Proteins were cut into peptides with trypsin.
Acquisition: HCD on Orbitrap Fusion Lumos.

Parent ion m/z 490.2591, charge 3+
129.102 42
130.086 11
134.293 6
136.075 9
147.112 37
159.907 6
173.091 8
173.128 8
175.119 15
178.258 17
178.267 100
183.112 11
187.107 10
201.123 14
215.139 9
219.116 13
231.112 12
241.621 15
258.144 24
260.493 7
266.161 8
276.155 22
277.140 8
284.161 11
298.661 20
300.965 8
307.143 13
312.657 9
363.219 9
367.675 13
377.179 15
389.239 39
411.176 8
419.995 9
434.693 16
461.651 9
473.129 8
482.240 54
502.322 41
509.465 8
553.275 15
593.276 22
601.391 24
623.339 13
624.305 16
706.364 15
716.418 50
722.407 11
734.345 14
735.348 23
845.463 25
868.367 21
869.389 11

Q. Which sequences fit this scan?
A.
1) KHTDAAEDVLLEK | confident

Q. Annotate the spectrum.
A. 129.102 [y1-H2O], 130.086 [y1-NH3], 147.112 [y1], 241.621 [b4²⁺], 258.144 [y2-H2O], 266.161 [b2], 276.155 [y2], 277.140 [b5²⁺], 312.657 [b6²⁺], 377.179 [b7²⁺], 389.239 [y3], 434.693 [b8²⁺], 482.240 [b4], 502.322 [y4], 553.275 [b5], 601.391 [y5], 624.305 [b6], 716.418 [y6], 735.348 [b7-H2O], 845.463 [y7]

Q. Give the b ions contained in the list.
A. b2, b4, b5, b6, b7 and b8.

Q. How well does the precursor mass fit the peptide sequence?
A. The expected m/z is 490.2596, making the error -1.0 ppm.

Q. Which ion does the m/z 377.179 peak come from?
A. m/z 377.179 corresponds to b7²⁺, i.e. the first 7 residues (KHTDAAE), charge 2+.